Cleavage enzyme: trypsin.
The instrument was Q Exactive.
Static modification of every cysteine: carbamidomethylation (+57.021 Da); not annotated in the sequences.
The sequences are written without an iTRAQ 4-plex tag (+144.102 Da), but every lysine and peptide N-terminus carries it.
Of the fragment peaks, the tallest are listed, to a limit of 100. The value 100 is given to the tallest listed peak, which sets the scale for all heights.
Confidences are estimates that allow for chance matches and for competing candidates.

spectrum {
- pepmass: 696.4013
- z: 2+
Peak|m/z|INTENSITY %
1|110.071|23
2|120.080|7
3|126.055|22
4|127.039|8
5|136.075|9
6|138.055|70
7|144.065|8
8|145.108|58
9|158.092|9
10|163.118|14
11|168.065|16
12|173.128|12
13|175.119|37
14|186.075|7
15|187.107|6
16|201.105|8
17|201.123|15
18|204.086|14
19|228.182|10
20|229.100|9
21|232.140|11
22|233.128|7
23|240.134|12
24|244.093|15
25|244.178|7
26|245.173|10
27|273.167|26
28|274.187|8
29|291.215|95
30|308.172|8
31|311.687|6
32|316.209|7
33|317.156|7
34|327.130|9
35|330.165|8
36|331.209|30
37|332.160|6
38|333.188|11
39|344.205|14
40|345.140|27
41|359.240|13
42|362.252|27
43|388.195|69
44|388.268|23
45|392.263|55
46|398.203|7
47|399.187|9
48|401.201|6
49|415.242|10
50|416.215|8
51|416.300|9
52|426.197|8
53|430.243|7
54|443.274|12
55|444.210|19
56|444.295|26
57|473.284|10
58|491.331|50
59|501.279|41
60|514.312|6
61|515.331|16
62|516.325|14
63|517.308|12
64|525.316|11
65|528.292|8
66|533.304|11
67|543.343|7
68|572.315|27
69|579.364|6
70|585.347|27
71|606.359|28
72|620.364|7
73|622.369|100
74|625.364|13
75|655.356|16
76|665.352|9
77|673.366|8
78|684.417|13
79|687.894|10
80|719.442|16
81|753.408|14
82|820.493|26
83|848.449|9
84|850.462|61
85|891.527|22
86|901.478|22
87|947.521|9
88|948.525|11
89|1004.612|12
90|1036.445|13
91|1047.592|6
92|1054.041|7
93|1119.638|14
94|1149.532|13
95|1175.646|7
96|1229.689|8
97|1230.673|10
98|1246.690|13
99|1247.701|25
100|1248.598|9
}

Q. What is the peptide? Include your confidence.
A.
1. QDLATLDVTK	secure, 99%

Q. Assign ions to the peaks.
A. {"whole tag": 145.108, "a1": 245.173, "b1": 273.167, "y1-NH3": 274.187, "y1": 291.215, "internal TLD": 330.165, "b2": 388.195, "y2": 392.263, "internal DLAT": 401.201, "a3": 473.284, "y3": 491.331, "b3": 501.279, "b4": 572.315, "y4": 606.359, "b5-H2O": 655.356, "b5": 673.366, "parent-NH3 2+": 687.894, "y5": 719.442, "y6": 820.493, "y7": 891.527, "b7": 901.478, "y8": 1004.612, "y9": 1119.638}